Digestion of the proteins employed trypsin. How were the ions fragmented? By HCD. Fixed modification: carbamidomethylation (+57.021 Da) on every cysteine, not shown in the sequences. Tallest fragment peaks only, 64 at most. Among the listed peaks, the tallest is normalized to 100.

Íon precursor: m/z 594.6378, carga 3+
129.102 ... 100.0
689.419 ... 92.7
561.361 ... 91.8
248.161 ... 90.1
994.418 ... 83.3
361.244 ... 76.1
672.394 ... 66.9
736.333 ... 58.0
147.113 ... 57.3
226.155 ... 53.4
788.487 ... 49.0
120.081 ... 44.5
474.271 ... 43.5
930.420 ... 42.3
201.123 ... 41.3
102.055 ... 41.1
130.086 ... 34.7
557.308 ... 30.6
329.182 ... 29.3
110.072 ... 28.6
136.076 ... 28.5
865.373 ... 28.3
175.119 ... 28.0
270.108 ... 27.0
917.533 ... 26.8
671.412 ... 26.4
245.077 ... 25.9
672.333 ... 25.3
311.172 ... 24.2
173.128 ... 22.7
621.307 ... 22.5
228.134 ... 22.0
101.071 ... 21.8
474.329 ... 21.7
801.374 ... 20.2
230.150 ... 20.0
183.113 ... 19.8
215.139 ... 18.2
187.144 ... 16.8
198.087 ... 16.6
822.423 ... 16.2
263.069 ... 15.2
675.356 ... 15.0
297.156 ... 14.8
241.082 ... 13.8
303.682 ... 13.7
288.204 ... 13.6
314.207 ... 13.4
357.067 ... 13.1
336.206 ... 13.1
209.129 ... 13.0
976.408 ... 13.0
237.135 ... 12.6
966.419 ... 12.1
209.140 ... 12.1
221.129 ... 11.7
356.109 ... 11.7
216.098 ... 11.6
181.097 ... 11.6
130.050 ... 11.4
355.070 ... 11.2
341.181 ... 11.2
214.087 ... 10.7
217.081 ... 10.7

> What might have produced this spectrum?
KPTFM[+15.9949]DEEVQSILTK
Assignment confidence: 0.99

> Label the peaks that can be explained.
147.113 = y1; 248.161 = y2; 361.244 = y3; 474.329 = y4; 561.361 = y5; 689.419 = y6; 788.487 = y7; 917.533 = y8; 226.155 = b2; 474.271 = b4; 621.307 = b5; 736.333 = b6; 865.373 = b7; 994.418 = b8; 129.102 = y1-18; 130.086 = y1-17; 230.150 = y2-18; 671.412 = y6-18; 672.394 = y6-17; 336.206 = y6-18^2; 209.129 = b2-17; 557.308 = b5-64; 672.333 = b6-64; 801.374 = b7-64; 930.420 = b8-64; 976.408 = b8-18; 966.419 = a8; 173.128 = int SI-28; 183.113 = int SI-18; 187.144 = int LT-28; 198.087 = int QS-18; 201.123 = int SI; 215.139 = int LT; 216.098 = int QS; 217.081 = int DE-28; 228.134 = int VQ; 245.077 = int DE; 263.069 = int M[+15.9949]D; 311.172 = int QSI-18; 314.207 = int SIL; 329.182 = int QSI; 101.071 = Imm-Q; 102.055 = Imm-E; 120.081 = Imm-F

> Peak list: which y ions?
y1, y2, y3, y4, y5, y6, y7 and y8.

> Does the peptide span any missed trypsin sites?
Count: 0.